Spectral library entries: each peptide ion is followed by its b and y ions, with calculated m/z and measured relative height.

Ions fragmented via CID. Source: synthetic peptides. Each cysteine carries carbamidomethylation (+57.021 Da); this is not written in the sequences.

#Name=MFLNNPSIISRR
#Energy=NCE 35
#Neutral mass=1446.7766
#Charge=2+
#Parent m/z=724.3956
# mass	Height %	ion
279.12	40	b2
331.22	27	y2
366.23	7	y6^2
392.20	33	b3
414.76	53	y7^2
418.25	20	y3
471.78	40	y8^2
506.24	20	b4
528.80	47	y9^2
531.34	27	y4
585.34	100	y10^2
620.29	40	b5
637.34	20	b11^2
644.42	33	y5
658.88	40	y11^2
717.34	7	b6
828.51	67	y7
917.45	13	b8
942.55	20	y8
1030.54	13	b9
1056.59	13	y9
1117.57	7	b10
1169.67	7	y10
1273.67	80	b11
END

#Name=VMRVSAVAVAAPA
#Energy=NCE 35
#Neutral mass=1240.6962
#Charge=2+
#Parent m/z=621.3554
# mass	Height %	ion
187.11	16	y2
258.14	6	y3
329.18	3	y4
407.73	2	b8^2
428.25	32	y5
457.27	6	b9^2
486.29	2	b4
492.79	30	b10^2
499.29	5	y6
506.30	3	y11^2
528.31	34	b11^2
571.82	4	y12^2
573.32	3	b5
576.83	8	b12^2
598.36	6	y7
644.35	1	b6
743.42	8	b7
756.43	2	y9
814.46	22	b8
913.53	14	b9
984.57	15	b10
1011.59	2	y11
1055.60	100	b11
END

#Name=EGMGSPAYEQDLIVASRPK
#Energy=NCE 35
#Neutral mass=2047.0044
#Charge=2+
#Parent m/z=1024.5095
# mass	Height %	ion
400.27	4	y3
462.17	2	b5
487.30	11	y4
558.34	44	y5
559.22	7	b6
630.26	2	b7
657.40	48	y6
709.89	4	y12^2
770.49	22	y7
793.93	100	y14^2
837.45	15	y15^2
865.96	25	y16^2
883.57	46	y8
902.93	2	b17^2
922.36	5	b9
931.48	18	y17^2
951.46	6	b18^2
959.99	35	y18^2
998.60	20	y9
1050.42	2	b10
1126.66	28	y10
1165.45	10	b11
1255.70	38	y11
1278.53	6	b12
1391.61	8	b13
1418.76	27	y12
1489.80	6	y13
1490.68	10	b14
1561.72	3	b15
1586.85	39	y14
1673.89	1	y15
1730.91	2	y16
1804.85	6	b17
END

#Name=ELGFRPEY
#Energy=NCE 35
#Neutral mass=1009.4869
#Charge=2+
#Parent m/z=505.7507
# mass	Height %	ion
182.08	61	y1
243.13	9	b2
282.64	1	y4^2
356.18	2	y5^2
384.69	27	y6^2
408.18	76	y3
415.21	6	b7^2
441.23	2	y7^2
447.22	3	b4
564.28	100	y4
603.32	4	b5
711.35	7	y5
768.37	51	y6
829.42	23	b7
END

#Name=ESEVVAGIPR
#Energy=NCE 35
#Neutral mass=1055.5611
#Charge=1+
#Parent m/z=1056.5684
# mass	Height %	ion
385.26	2	y3
442.28	8	y4
445.19	2	b4
513.31	12	y5
544.26	2	b5
612.38	10	y6
615.30	3	b6
672.32	12	b7
711.45	100	y7
785.40	10	b8
840.49	8	y8
882.46	3	b9
927.53	97	y9
END

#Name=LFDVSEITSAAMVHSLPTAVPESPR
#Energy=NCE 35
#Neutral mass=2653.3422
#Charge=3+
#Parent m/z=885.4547
# mass	Height %	ion
261.16	2	b2
342.69	1	y6^2
359.20	7	y3
376.19	8	b3
428.73	2	y8^2
475.26	6	b4
477.26	27	y9^2
488.25	1	y4
562.29	3	b5
577.31	1	y11^2
585.30	55	y5
645.84	9	y12^2
684.37	13	y6
691.33	7	b6
695.38	8	y13^2
751.37	4	b14^2
755.40	11	y7
760.90	19	y14^2
794.89	20	b15^2
796.42	22	y15^2
804.41	15	b7
831.94	16	y16^2
851.43	54	b16^2
856.45	33	y8
875.45	28	y17^2
899.96	2	b17^2
905.46	4	b8
925.98	44	y18^2
950.48	18	b18^2
953.51	100	y9
982.52	35	y19^2
986.00	15	b19^2
992.49	4	b9
1035.53	49	b20^2
1047.04	16	y20^2
1063.53	6	b10
1066.59	4	y10
1084.06	4	b21^2
1090.55	74	y21^2
1134.57	8	b11
1140.09	17	y22^2
1148.58	2	b22^2
1153.62	7	y11
1192.10	2	b23^2
1197.60	58	y23^2
1240.62	2	b24^2
1265.61	2	b12
1271.14	3	y24^2
1290.68	2	y12
1364.68	1	b13
1701.85	17	b16
END

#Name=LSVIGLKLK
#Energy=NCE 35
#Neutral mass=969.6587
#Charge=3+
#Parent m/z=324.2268
# mass	Height %	ion
201.12	9	b2
279.70	2	y5^2
336.24	8	y6^2
385.78	52	y7^2
429.29	100	y8^2
558.40	8	y5
671.48	3	y6
END

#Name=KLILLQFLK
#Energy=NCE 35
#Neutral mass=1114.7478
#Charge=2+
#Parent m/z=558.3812
# mass	Height %	ion
242.19	13	b2
260.20	5	y2
355.27	15	b3
407.27	13	y3
428.79	5	b7^2
437.79	3	y7^2
468.35	22	b4
485.33	1	b8^2
494.33	6	y8^2
535.32	32	y4
581.44	18	b5
648.41	40	y5
709.50	10	b6
761.49	58	y6
856.57	17	b7
874.58	100	y7
969.65	35	b8
987.66	86	y8
END

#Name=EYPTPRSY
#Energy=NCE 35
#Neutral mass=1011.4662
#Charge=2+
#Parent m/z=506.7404
# mass	Height %	ion
182.08	63	y1
269.11	11	y2
293.11	20	b2
360.69	100	y6^2
372.69	1	b6^2
390.17	3	b3
416.20	37	b7^2
425.21	3	y3
442.22	2	y7^2
491.21	3	b4
522.27	62	y4
588.27	2	b5
623.31	5	y5
720.37	51	y6
744.37	2	b6
831.40	20	b7
END

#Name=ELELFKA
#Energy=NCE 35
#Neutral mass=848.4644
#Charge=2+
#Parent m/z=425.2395
# mass	Height %	ion
218.15	100	y2
243.13	5	b2
304.18	4	y5^2
360.72	2	y6^2
365.22	55	y3
372.18	7	b3
380.72	15	b6^2
478.30	21	y4
607.34	9	y5
632.33	4	b5
760.42	3	b6
END

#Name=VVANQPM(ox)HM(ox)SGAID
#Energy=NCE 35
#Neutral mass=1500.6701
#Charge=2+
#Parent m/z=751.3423
# mass	Height %	ion
270.18	2	b3
375.19	2	y4
384.22	1	b4
495.70	4	y9^2
512.28	14	b5
520.74	2	b9^2
564.25	3	b10^2
592.76	5	b11^2
609.25	4	y6
616.76	9	y11^2
628.28	59	b12^2
652.27	26	y12^2
684.82	100	b13^2
701.81	3	y13^2
893.35	2	y8
990.40	29	y9
1040.47	3	b9
1118.46	2	y10
1127.50	4	b10
1184.52	2	b11
1232.50	3	y11
1255.56	9	b12
1303.54	3	y12
END

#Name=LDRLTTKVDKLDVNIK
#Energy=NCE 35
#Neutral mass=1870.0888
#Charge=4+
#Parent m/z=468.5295
# mass	Height %	ion
147.11	8	y1
187.62	6	y3^2
229.12	11	b2
249.66	3	b4^2
260.20	9	y2
277.18	6	y7^3
300.18	3	b5^2
315.52	2	y8^3
348.20	5	b9^3
350.70	4	b6^2
351.21	16	y6^2
374.24	15	y3
385.22	25	b3
391.24	21	y10^3
414.75	14	b7^2
415.26	23	y7^2
424.92	23	y11^3
428.59	39	b11^3
473.31	46	y4
496.30	2	y13^3
498.30	9	b4
499.96	15	b13^3
522.31	89	y9^2
537.97	24	b14^3
548.33	17	y14^3
575.67	32	b15^3
585.85	100	b10^2
586.36	84	y10^2
588.34	85	y5
599.35	28	b5
636.88	25	y11^2
642.39	12	b11^2
687.40	5	y12^2
700.40	27	b6
701.42	28	y6
749.44	17	b13^2
806.46	55	b14^2
822.00	2	y14^2
828.49	7	b7
829.51	6	y7
927.56	4	b8
944.54	3	y8
1042.59	3	b9
1043.61	3	y9
END

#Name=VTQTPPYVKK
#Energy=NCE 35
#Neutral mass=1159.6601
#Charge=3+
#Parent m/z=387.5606
# mass	Height %	ion
138.11	3	y2^2
147.11	6	y1
201.12	31	b2
329.18	3	b3
366.23	18	y6^2
374.28	4	y3
416.75	39	y7^2
430.23	6	b4
480.78	100	y8^2
507.78	39	b9^2
527.28	4	b5
531.30	54	y9^2
537.34	7	y4
634.39	6	y5
731.45	7	y6
832.49	1	y7
END

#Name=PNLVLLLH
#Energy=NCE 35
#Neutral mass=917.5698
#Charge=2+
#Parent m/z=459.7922
# mass	Height %	ion
156.08	60	y1
212.10	66	b2
269.16	35	y2
297.70	1	y5^2
325.19	63	b3
354.24	3	y6^2
382.24	45	y3
411.27	5	y7^2
424.26	45	b4
495.33	100	y4
537.34	25	b5
594.40	91	y5
650.42	36	b6
707.48	89	y6
763.51	24	b7
821.52	21	y7
END